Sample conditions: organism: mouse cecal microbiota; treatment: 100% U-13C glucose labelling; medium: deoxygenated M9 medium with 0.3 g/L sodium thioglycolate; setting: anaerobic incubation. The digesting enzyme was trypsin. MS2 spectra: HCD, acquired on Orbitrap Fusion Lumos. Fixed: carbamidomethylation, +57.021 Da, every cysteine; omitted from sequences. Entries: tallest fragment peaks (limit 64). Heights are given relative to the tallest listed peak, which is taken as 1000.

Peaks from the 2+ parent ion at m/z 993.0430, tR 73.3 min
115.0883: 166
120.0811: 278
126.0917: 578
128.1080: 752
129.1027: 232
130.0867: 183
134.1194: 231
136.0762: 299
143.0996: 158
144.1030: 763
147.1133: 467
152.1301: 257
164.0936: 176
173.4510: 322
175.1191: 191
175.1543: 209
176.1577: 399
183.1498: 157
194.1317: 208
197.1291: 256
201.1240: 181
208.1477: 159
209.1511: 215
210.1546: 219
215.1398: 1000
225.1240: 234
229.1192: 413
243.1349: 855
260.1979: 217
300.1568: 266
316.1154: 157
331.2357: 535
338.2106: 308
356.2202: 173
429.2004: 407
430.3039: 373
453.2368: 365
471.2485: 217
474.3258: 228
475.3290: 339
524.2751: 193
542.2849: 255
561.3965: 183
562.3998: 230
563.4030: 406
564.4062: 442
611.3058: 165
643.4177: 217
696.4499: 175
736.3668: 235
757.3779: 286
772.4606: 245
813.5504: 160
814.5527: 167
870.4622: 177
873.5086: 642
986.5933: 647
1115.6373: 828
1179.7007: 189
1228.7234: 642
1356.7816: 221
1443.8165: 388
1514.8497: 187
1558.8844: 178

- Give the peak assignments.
  215.1398 a2
243.1349 b2
1115.6373 y10
986.5933 y9
873.5086 y8
1228.7234 y11
331.2357 y3
147.1133 y1
229.1192 ID internal
1443.8165 y13
430.3039 y4
453.2368 b4-H2O
338.2106 b3-H2O
757.3779 b7
300.1568 IDA internal
542.2849 b5
772.4606 y7
225.1240 b2-H2O
129.1027 y1-H2O
1356.7816 y12
471.2485 b4
643.4177 y6
260.1979 y2
524.2751 b5-H2O
1514.8497 y14
130.0867 y1-NH3
201.1240 ID-CO internal
870.4622 b8
356.2202 b3
611.3058 b6-H2O

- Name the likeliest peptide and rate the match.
  EIIDASQLELTENVVAIK
Estimated probability: 0.99

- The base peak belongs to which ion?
  The peak at m/z 215.1398 comes from a2, that is, the first 2 residues (EI), charge 1+, minus CO.

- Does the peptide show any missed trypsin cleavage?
  Zero.

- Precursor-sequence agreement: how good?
  That is an error of -0.7 ppm, since the calculated m/z is 993.0437.